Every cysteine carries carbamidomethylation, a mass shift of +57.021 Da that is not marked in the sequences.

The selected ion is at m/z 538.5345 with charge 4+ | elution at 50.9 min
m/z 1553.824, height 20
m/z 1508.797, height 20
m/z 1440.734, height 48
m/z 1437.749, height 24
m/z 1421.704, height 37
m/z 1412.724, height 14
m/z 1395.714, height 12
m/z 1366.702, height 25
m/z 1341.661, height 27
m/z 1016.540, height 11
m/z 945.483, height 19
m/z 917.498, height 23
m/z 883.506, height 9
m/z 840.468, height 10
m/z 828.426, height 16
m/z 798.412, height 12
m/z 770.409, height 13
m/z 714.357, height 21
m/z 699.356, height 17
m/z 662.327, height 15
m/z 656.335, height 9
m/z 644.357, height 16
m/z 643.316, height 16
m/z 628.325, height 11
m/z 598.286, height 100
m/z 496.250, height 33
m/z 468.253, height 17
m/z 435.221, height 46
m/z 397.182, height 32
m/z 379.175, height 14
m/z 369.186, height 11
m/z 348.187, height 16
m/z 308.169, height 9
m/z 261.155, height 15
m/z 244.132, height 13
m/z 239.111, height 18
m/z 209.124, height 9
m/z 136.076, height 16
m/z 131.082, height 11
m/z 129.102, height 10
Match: SATHVFAASDRPTVIYSSNK
Confidence: almost certain, 99%
Error: +15.4 ppm | Backbone bonds with an ion: 11 of 19 | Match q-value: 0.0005 | Measured neutral mass: 2150.109 Da | Order not fixed by the main ion series: S1-H4, S9-T13, N19-K20
Ion assignments: y2 (261.16), y2++ (131.08), y3 (348.19), y4 (435.22), y5 (598.29), y12 (1366.70), y13 (1437.75), y14 (1508.80), y15++ (828.43), b4 (397.18), b5 (496.25), b6 (643.32), b7 (714.36), b13 (1341.66), b14 (1440.73), b15 (1553.82), y1-H2O (129.10), y2-NH3 (244.13), b4-H2O (379.18), b13-H2O++ (662.33), imm(Y) (136.08)

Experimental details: The sample was obtained from Arabidopsis thaliana. Proteins were subjected to digestion with trypsin. The data come from TripleTOF 5600.